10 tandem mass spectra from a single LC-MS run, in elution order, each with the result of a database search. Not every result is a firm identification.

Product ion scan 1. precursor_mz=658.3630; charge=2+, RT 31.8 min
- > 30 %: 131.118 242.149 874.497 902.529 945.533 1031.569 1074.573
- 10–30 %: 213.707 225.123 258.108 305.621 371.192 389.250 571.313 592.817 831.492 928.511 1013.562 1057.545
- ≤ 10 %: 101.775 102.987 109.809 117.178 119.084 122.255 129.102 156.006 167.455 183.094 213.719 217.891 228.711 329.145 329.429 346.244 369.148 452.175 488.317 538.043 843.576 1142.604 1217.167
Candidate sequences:
* IQEAGTEVVK[Carbamyl]AK - very low
What each peak is: 242.15 -> b2; 1074.57 -> y10; 874.50 -> y8; 945.53 -> y9; 225.12 -> b2-NH3; 371.19 -> b3; 389.25 -> y3; 258.11 -> internal QE; 1057.55 -> y10-NH3; 592.82 -> y11-H2O^2; 928.51 -> y9-NH3; 129.10 -> y1-H2O; 329.15 -> internal QEA; 488.32 -> y4

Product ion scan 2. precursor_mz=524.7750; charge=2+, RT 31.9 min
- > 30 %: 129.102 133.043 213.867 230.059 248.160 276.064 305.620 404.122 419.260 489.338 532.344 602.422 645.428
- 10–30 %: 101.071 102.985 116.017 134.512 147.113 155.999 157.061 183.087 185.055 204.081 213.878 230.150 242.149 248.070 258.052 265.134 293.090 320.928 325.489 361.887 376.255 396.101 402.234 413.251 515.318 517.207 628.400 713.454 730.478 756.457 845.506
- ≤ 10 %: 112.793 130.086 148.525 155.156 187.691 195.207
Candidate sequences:
* C[Carbamidomethyl]DQLIK[Carbamyl]TK - fairly high
What each peak is: 404.12 -> b3; 276.06 -> b2; 532.34 -> y4; 248.16 -> y2; 645.43 -> y5; 133.04 -> a1; 419.26 -> y3; 129.10 -> y1-H2O; 517.21 -> b4; 515.32 -> y4-NH3; 628.40 -> y5-NH3; 756.46 -> y6-NH3; 101.07 -> imm. Q; 402.23 -> y3-NH3; 230.15 -> y2-H2O; 147.11 -> y1; 248.07 -> a2; 242.15 -> internal QL; 258.05 -> b2-H2O; 130.09 -> y1-NH3

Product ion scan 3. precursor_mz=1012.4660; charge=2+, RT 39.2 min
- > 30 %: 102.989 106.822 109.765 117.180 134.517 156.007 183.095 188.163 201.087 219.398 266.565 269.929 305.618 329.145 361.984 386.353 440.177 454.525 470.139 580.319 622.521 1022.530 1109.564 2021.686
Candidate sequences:
* QAEEAEEQSNTNLSK[Carbamyl]FR - very low
What each peak is: 580.32 -> y4; 1109.56 -> y9; 1022.53 -> y8; 329.15 -> b3; 440.18 -> b4-H2O

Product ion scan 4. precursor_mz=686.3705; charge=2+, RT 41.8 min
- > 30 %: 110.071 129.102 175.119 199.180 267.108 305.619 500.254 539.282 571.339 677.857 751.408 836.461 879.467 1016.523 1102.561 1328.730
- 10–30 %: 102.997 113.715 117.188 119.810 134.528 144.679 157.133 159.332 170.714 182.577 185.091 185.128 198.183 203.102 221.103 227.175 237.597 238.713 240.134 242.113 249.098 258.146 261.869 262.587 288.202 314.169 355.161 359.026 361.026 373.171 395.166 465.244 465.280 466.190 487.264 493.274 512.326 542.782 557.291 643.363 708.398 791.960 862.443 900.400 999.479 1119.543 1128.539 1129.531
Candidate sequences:
* LIEHQEYK[Carbamyl]IR - fairly high
What each peak is: 879.47 -> y6; 1016.52 -> y7; 199.18 -> a2; 175.12 -> y1; 110.07 -> imm. H; 500.25 -> y7-NH3^2; 677.86 -> prec-NH3^2; 751.41 -> y5; 1128.54 -> y8-NH3; 862.44 -> y6-NH3; 288.20 -> y2; 465.28 -> a4; 227.18 -> b2; 493.27 -> b4; 395.17 -> internal EHQ

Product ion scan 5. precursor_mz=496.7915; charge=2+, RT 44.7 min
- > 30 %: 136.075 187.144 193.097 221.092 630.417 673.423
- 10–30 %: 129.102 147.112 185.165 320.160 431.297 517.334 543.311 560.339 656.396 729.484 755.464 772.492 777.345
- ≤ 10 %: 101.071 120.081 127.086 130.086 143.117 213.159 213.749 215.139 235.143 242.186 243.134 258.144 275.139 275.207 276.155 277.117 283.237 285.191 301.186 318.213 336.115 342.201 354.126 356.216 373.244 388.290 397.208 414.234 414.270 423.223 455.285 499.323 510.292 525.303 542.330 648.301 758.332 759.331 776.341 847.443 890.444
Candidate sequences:
* GYVIELK[Carbamyl]K - fairly high
What each peak is: 193.10 -> a2; 221.09 -> b2; 673.42 -> y5; 136.08 -> imm. Y; 560.34 -> y4; 656.40 -> y5-NH3; 755.46 -> y6-NH3; 320.16 -> b3; 772.49 -> y6; 185.17 -> internal VI-CO; 129.10 -> y1-H2O; 431.30 -> y3; 543.31 -> y4-NH3; 147.11 -> y1; 243.13 -> internal IE; 318.21 -> y2; 213.16 -> internal VI; 301.19 -> y2-NH3; 342.20 -> internal VIE; 414.27 -> y3-NH3; 215.14 -> internal IE-CO; 130.09 -> y1-NH3; 356.22 -> internal IEL; 285.19 -> internal LK[Carbamyl]; 414.23 -> internal ELK[Carbamyl]; 455.29 -> internal VIEL; 542.33 -> y4-H2O

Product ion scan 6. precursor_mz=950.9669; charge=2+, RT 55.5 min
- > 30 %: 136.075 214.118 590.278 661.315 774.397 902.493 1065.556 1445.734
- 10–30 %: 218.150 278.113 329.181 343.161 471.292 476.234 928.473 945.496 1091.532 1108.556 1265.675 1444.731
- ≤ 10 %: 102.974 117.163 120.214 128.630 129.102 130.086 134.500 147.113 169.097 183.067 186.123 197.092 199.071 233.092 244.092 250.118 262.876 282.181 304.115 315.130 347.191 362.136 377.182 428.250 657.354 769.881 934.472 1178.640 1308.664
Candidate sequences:
* VNYSESLYK[Carbamyl]LANEEAK - low
What each peak is: 214.12 -> b2; 774.40 -> y7; 661.32 -> y6; 590.28 -> y5; 136.08 -> imm. Y; 1091.53 -> y9-NH3; 329.18 -> y3-H2O; 1108.56 -> y9; 218.15 -> y2; 928.47 -> y8-NH3; 945.50 -> y8; 476.23 -> y4; 278.11 -> internal NY; 250.12 -> internal NY-CO; 147.11 -> y1; 377.18 -> b3; 244.09 -> internal NE; 197.09 -> b2-NH3; 1308.66 -> y11; 129.10 -> y1-H2O; 347.19 -> y3; 304.12 -> internal SES; 315.13 -> internal ANE; 130.09 -> y1-NH3; 186.12 -> a2

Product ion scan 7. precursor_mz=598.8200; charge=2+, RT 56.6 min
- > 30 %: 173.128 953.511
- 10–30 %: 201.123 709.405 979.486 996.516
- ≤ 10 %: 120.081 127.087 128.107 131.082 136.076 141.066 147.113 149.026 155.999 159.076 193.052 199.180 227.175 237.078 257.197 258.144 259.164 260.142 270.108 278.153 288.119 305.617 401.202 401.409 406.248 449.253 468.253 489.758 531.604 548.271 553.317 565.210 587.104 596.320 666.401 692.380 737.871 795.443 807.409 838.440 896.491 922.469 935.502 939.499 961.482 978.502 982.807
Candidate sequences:
* SLGTELFK[Carbamyl]MK - fairly high
What each peak is: 173.13 -> a2; 996.52 -> y8; 201.12 -> b2; 979.49 -> y8-NH3; 709.41 -> y5; 596.32 -> y4; 449.25 -> y3; 278.15 -> y2; 147.11 -> y1; 258.14 -> b3; 159.08 -> internal GT; 270.11 -> internal GTE-H2O; 838.44 -> y6; 978.50 -> y8-H2O; 692.38 -> y5-NH3; 922.47 -> y7-NH3; 939.50 -> y7; 120.08 -> imm. F; 288.12 -> internal GTE; 401.20 -> internal LGTE; 141.07 -> internal GT-H2O; 489.76 -> y8-H2O^2; 131.08 -> internal GT-CO; 260.14 -> y2-H2O

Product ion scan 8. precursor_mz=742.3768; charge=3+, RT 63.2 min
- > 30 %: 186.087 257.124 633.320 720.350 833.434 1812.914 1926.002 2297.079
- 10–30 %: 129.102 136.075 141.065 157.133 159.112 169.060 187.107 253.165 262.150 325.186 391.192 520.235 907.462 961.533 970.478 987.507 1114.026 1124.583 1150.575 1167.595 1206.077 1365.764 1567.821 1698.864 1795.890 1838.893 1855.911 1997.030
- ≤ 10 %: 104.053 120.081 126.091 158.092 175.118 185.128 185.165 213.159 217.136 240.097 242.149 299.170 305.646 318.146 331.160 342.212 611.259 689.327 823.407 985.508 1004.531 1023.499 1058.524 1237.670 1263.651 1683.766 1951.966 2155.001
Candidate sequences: none found

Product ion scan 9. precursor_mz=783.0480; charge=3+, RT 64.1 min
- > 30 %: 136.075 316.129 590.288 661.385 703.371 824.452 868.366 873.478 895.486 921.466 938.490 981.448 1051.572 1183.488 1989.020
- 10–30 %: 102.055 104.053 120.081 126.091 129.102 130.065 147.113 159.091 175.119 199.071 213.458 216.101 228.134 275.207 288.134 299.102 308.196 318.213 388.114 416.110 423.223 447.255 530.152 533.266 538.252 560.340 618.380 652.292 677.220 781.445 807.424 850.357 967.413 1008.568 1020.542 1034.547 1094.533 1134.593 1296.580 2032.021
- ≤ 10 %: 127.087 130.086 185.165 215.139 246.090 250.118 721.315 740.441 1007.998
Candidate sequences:
* WEPPLDDGGSEIINYTLEK[Carbamyl]K - fairly high
What each peak is: 938.49 -> y7; 1183.49 -> b11; 921.47 -> y7-NH3; 316.13 -> b2; 661.39 -> y5; 136.08 -> imm. Y; 824.45 -> y6; 1051.57 -> y8; 129.10 -> y1-H2O; 1034.55 -> y8-NH3; 2032.02 -> y18; 423.22 -> internal PPLD; 318.21 -> y2; 538.25 -> internal PPLDD; 288.13 -> a2; 560.34 -> y4; 1296.58 -> b12; 447.26 -> y3; 159.09 -> imm. W; 102.06 -> imm. E; 147.11 -> y1; 308.20 -> internal PPL; 967.41 -> b9; 807.42 -> y6-NH3; 130.09 -> y1-NH3; 1008.00 -> y18-NH3^2

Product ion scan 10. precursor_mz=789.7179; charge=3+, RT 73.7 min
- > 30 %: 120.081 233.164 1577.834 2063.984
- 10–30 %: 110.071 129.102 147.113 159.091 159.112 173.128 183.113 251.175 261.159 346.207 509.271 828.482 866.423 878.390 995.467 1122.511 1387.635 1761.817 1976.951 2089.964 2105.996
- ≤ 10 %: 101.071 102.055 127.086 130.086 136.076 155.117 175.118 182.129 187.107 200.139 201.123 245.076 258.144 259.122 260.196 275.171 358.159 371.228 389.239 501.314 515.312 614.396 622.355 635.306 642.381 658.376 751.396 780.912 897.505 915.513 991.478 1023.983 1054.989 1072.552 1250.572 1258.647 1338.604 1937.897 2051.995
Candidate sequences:
* FLSSK[Acetyl]FQVHQMLNEMDELK as its M+1 isotope - high
What each peak is: 120.08 -> imm. F; 233.16 -> a2; 1387.64 -> y11; 129.10 -> y1-H2O; 866.42 -> b14^2; 261.16 -> b2; 1761.82 -> y14; 2106.00 -> y17; 183.11 -> internal LS-H2O; 878.39 -> y7; 110.07 -> imm. H; 147.11 -> y1; 173.13 -> internal LS-CO; 1122.51 -> y9; 991.48 -> y8; 260.20 -> y2; 201.12 -> internal LS; 1250.57 -> y10; 130.09 -> y1-NH3; 635.31 -> y5; 258.14 -> internal SK[Acetyl]; 101.07 -> imm. Q; 389.24 -> y3; 371.23 -> y3-H2O; 245.08 -> internal DE; 358.16 -> internal DEL; 102.06 -> imm. E

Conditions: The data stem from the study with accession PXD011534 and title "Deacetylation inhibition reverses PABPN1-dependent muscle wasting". The sample comes from Mus musculus. The study asks how reduced PABPN1 levels cause muscle wasting by comparing proteome and acetylome of mouse muscles expressing shRNA against PABPN1 with control muscles. Acetylated peptides were enriched with anti-acetyl-lysine beads and analysed alongside total proteomes. Sample conditions: genotype: PABPN1 knockdown (shRNA); extract: acetyl-lysine peptide enrichment. The protease used was trypsin. The mass spectrometer used for acquisition was Q Exactive.